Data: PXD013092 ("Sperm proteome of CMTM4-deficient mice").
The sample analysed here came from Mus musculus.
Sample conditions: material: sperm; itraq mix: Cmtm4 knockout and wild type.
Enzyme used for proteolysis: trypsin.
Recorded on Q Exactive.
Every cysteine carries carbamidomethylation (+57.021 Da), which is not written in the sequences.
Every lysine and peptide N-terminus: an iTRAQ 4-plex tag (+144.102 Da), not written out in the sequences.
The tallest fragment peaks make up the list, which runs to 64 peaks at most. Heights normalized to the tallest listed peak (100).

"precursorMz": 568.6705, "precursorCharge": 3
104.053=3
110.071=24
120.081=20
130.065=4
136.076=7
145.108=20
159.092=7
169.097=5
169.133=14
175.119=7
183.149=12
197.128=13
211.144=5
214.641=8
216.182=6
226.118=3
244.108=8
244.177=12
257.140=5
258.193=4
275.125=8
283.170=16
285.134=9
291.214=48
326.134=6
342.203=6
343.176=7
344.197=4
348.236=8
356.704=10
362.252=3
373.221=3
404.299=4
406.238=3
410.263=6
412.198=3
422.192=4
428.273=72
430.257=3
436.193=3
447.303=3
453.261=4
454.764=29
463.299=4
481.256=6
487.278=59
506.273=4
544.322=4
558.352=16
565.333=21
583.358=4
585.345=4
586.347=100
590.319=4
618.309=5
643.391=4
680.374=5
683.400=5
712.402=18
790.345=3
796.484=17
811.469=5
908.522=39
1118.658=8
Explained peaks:
- 291.214: y1 +K
- 428.273: y2 +H
- 214.641: y2(2+)
- 565.333: y3 +H
- 283.170: y3(2+)
- 712.402: y4 +F
- 356.704: y4(2+)
- 811.469: y5 +V
- 406.238: y5(2+)
- 908.522: y6 +P
- 454.764: y6(2+)
- 1118.658: y8 +PI
- 244.177: b1 +V
- 430.257: b2 +W
- 487.278: b3 +G
- 586.347: b4 +V
- 683.400: b5 +P
- 796.484: b6 +I
- 410.263: y2-H2O
- 216.182: a1
- 558.352: a4
- 169.133: VP-CO internal
- 183.149: PI-CO internal
- 197.128: VP internal
- 211.144: PI internal
- 244.108: WG internal
- 257.140: FH-CO internal
- 275.125: HH internal
- 285.134: FH internal
- 343.176: WGV internal
- 344.197: PVF internal
- 422.192: FHH internal
- 481.256: PVFH internal
- 110.071: Imm-H
- 120.081: Imm-F
- 159.092: Imm-W
- 145.108: intact tag
Possible sequences:
1) VWGVPIPVFHHK (very high, 99%)
Elemental formula: C79[13C]6H126N20[15N]2O15
Calculated monoisotopic mass: 1702.9915 Da
Matched intensity: 85%
Taxon: Mus musculus